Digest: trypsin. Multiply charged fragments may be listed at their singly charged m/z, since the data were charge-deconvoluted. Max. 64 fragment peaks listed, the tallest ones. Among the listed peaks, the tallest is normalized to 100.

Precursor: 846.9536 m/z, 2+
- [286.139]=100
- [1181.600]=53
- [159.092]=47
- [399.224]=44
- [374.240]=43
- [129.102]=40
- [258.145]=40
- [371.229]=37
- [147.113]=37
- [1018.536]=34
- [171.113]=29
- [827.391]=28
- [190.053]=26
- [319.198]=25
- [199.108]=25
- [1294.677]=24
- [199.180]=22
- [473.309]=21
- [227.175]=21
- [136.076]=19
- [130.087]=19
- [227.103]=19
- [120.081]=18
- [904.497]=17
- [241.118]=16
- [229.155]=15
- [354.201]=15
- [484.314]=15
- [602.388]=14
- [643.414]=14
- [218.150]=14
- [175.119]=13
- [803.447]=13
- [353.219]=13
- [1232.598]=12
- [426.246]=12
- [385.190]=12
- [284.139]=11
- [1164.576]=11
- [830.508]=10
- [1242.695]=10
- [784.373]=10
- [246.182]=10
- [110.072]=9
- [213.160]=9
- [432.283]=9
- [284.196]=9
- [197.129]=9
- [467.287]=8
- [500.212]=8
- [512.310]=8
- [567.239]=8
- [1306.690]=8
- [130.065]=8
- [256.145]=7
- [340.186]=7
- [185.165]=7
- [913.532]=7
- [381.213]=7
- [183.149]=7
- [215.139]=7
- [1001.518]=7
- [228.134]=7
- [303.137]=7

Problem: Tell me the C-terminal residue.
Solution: K = lysine.

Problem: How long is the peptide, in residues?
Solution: Its length is 16 residues.

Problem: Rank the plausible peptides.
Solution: N(+0.98)GLLLYNTC(+57.02)GLVGAVK (confidence 0.98)

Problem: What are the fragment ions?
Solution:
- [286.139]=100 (b3)
- [1181.600]=53 (y11)
- [159.092]=47 (unassigned)
- [399.224]=44 (b4)
- [374.240]=43 (y4)
- [129.102]=40 (y1-18)
- [258.145]=40 (a3)
- [371.229]=37 (a4)
- [147.113]=37 (y1)
- [1018.536]=34 (y10)
- [171.113]=29 (int. GL)
- [827.391]=28 (unassigned)
- [190.053]=26 (unassigned)
- [319.198]=25 (unassigned)
- [199.108]=25 (unassigned)
- [1294.677]=24 (y12)
- [199.180]=22 (int. LL-28)
- [473.309]=21 (y5)
- [227.175]=21 (int. LL)
- [136.076]=19 (Imm-Y)
- [130.087]=19 (y1-17)
- [227.103]=19 (unassigned)
- [120.081]=18 (unassigned)
- [904.497]=17 (y9)
- [241.118]=16 (unassigned)
- [229.155]=15 (y2-17)
- [354.201]=15 (unassigned)
- [484.314]=15 (a5)
- [602.388]=14 (unassigned)
- [643.414]=14 (y7)
- [218.150]=14 (unassigned)
- [175.119]=13 (unassigned)
- [803.447]=13 (y8)
- [353.219]=13 (unassigned)
- [1232.598]=12 (unassigned)
- [426.246]=12 (unassigned)
- [385.190]=12 (unassigned)
- [284.139]=11 (unassigned)
- [1164.576]=11 (y11-17)
- [830.508]=10 (unassigned)
- [1242.695]=10 (unassigned)
- [784.373]=10 (unassigned)
- [246.182]=10 (y2)
- [110.072]=9 (unassigned)
- [213.160]=9 (int. LV)
- [432.283]=9 (unassigned)
- [284.196]=9 (int. GLL)
- [197.129]=9 (unassigned)
- [467.287]=8 (unassigned)
- [500.212]=8 (unassigned)
- [512.310]=8 (b5)
- [567.239]=8 (unassigned)
- [1306.690]=8 (unassigned)
- [130.065]=8 (unassigned)
- [256.145]=7 (unassigned)
- [340.186]=7 (unassigned)
- [185.165]=7 (int. LV-28)
- [913.532]=7 (unassigned)
- [381.213]=7 (b4-18)
- [183.149]=7 (unassigned)
- [215.139]=7 (unassigned)
- [1001.518]=7 (y10-17)
- [228.134]=7 (int. VGA)
- [303.137]=7 (unassigned)

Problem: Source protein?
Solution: Rab3 GTPase-activating protein regulatory subunit isoform X1 (LOC118281585, A0A9R0EU52, Spodoptera frugiperda), residues 427 to 442; number of other genes with the same peptide: 1.

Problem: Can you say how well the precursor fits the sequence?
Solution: Since the calculated m/z is 846.9531, the error works out to +0.6 ppm.

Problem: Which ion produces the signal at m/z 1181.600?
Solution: The ion y11 gives the peak at m/z 1181.600; it corresponds to the last 11 residues (YNTCGLVGAVK), charge 1+.

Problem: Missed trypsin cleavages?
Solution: No.